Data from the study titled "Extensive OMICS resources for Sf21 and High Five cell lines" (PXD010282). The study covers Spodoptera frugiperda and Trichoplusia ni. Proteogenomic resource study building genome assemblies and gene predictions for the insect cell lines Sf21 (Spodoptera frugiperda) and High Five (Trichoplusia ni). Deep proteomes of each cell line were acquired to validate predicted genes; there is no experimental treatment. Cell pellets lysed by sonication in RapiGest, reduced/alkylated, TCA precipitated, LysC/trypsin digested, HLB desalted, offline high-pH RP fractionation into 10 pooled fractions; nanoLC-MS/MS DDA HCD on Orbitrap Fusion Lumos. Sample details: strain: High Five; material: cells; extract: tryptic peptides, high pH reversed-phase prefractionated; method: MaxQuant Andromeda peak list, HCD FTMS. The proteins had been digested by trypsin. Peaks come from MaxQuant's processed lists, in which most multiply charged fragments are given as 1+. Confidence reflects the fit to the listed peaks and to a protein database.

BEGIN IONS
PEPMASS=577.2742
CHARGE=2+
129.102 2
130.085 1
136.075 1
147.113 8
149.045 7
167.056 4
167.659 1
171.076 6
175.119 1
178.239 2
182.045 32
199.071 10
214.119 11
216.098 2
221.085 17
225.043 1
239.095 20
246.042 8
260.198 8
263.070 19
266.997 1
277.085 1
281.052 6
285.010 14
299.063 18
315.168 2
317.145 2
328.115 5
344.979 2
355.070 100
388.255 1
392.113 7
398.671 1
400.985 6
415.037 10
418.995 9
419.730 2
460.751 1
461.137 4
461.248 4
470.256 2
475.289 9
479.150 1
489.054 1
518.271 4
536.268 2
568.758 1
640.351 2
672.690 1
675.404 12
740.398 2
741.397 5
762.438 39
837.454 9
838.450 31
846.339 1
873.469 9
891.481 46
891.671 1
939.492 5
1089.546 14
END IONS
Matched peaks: 147.113 (y1 +K), 260.198 (y2 +L), 388.255 (y3 +Q), 475.289 (y4 +S), 675.404 (y6 +VT), 762.438 (y7 +S), 891.481 (y8 +E), 263.070 (b2 +DM(ox)), 392.113 (b3 +E), 479.150 (b4 +S), 129.102 (y1-H2O), 130.085 (y1-NH3), 873.469 (y8-H2O), 199.071 (b2-CH4SO), 328.115 (b3-CH4SO), 461.137 (b4-H2O), 568.758 (precursor-NH3^2+), 317.145 (internal TSQ)
Interpretation: DM(ox)ESVTSQLK, probability 0.99
Mods: oxidation on M2
Chemical formula: C46H80N12O20S
Share of listed intensity explained: 33%
Species: Trichoplusia ni
Precursor neutral mass: 1152.534 Da
Stretches of unproven order: D1-M2, V5-T6